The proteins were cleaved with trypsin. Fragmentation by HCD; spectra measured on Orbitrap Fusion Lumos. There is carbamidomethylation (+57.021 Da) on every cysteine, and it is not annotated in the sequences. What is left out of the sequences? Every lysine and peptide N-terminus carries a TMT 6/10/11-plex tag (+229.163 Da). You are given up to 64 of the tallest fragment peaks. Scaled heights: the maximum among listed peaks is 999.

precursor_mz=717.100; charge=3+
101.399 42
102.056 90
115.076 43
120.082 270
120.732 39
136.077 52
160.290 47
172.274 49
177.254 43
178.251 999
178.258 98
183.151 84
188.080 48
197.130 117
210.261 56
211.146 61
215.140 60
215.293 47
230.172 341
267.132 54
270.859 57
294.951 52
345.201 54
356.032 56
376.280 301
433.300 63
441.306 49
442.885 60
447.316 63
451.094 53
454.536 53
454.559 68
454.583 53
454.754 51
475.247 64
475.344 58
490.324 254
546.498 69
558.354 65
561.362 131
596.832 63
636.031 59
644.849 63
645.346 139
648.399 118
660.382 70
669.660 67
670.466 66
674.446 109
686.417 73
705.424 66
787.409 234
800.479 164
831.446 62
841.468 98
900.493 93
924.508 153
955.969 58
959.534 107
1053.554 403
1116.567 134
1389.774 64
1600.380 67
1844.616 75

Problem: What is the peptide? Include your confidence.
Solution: ALYAFEEPIVLIAGGK
How sure: confident

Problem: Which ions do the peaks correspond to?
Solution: 376.280 -> y1, 433.300 -> y2, 490.324 -> y3, 561.362 -> y4, 674.446 -> y5, 648.399 -> b4, 924.508 -> b6, 1053.554 -> b7, 102.056 -> imm(E), 120.082 -> imm(F), 136.077 -> imm(Y), 230.172 -> intact tag